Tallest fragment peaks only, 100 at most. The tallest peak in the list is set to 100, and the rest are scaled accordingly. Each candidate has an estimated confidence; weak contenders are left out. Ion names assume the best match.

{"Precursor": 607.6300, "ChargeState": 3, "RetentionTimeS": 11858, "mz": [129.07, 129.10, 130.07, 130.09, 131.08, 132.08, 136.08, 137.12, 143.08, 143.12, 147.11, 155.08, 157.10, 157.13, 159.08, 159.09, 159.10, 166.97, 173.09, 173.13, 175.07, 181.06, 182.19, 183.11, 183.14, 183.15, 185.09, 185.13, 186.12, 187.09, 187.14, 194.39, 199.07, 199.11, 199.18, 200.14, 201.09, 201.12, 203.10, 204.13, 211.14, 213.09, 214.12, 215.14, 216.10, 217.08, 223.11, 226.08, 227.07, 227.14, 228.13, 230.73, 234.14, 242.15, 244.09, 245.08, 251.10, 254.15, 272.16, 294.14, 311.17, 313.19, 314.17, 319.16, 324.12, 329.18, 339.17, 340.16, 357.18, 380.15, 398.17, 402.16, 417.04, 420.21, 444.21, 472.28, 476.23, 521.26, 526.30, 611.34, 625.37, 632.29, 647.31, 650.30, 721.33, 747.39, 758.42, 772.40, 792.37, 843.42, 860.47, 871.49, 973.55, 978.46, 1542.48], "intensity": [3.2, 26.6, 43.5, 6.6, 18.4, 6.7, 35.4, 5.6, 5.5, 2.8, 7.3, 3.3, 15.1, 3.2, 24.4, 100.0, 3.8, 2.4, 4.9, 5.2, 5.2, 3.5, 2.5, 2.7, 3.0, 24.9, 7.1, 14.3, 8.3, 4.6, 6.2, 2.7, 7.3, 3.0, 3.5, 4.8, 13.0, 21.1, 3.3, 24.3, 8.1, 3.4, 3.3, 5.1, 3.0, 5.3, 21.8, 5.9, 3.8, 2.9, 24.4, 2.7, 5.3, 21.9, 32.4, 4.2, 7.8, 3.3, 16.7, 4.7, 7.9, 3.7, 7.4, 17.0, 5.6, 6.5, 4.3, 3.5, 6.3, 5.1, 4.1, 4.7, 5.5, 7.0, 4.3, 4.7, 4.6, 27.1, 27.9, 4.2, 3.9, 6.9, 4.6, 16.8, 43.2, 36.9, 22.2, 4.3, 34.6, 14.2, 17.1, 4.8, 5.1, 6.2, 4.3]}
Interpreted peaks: 147.11 -> y1; 204.13 -> y2; 319.16 -> y3; 420.21 -> y4; 521.26 -> y5; 650.30 -> y6; 721.33 -> y7; 792.37 -> y8; 978.46 -> y9; 159.08 -> b2; 272.16 -> b3; 843.42 -> b8; 129.10 -> y1-H2O; 130.09 -> y1-NH3; 186.12 -> y2-H2O; 632.29 -> y6-H2O; 254.15 -> b3-H2O; 131.08 -> a2; 311.17 -> int. LQS-H2O; 313.19 -> int. ALQ; 329.18 -> int. LQS; 339.17 -> int. INE-H2O; 357.18 -> int. INE; 444.21 -> int. SINE; 159.09 -> immonium W
Proposed peptide: SALQSINEWAAQ(+0.98)TTDGK
Match confidence: 90%
Formula: C77H121N21O30
Theoretical neutral mass: 1819.8588 Da
Precursor error: +5.1 ppm
Share of listed intensity explained: 42%
Protein match: Serpin H1 (SERPINH1, P50454)
Position in protein: 168-184
Taxon: Homo sapiens
Precursor neutral mass: 1819.868 Da
Order not shown by the fragments: S1-A2, Q4-E8

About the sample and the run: Derived from Homo sapiens. Recorded for this sample: method: SILAC spike-in standard, Q Exactive LC-MS/MS. For digestion, trypsin was used. The data were collected using HCD fragmentation.